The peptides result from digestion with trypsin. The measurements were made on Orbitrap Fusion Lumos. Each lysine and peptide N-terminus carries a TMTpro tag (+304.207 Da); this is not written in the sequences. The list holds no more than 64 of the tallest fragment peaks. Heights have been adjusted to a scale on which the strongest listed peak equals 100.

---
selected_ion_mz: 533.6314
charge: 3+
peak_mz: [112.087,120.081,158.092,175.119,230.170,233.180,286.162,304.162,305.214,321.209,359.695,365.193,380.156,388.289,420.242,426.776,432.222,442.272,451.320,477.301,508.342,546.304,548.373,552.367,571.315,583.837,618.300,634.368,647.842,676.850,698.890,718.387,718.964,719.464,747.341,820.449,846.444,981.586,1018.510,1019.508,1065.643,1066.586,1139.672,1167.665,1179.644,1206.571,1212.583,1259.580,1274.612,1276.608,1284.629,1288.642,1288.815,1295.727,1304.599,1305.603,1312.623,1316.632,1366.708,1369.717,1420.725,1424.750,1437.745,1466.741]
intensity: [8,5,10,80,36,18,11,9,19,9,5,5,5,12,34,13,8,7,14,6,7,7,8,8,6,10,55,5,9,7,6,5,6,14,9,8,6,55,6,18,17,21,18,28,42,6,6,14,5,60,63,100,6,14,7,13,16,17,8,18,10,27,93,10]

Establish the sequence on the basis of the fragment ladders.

The precursor is at m/z 533.6314, its charge is 3+, and its neutral mass is 1597.872 Da.

Series: y; read from: C-terminus; start: water plus a proton (19.018):
y1 175.119: +156.101 = R
y2 304.162: +129.043 = E
y3 432.222: +128.060 = Q
y4 618.300: +186.078 = W
y5 747.341: +129.041 = E
y6 1179.644: +432.303 = K(+304.21)
Between the last y ion and the whole peptide (MH+): 419.24 = D with the terminal +304.21

b ions read from the N-terminal end; the starting point is a proton (1.007):
b1 420.242: +419.235 = D with the terminal +304.21
b3 981.586: +561.344 = a gap, perhaps E + K(+304.21)
b4 1167.665: +186.079 = W
b5 1295.727: +128.062 = Q
Final b -> MH+ less water: 285.14 = a gap, perhaps E + R, or V + W

Result: DKEWQER, 1597.871 Da (calculated).

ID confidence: confident, 99%
Annotated peaks: 112.087 [Imm-R-NH3], 158.092 [y1-NH3], 175.119 [y1], 304.162 [y2], 305.214 [whole tag], 420.242 [b1], 426.776 [b2^2], 432.222 [y3], 618.300 [y4], 747.341 [y5], 981.586 [b3], 1139.672 [a4], 1167.665 [b4], 1179.644 [y6], 1295.727 [b5]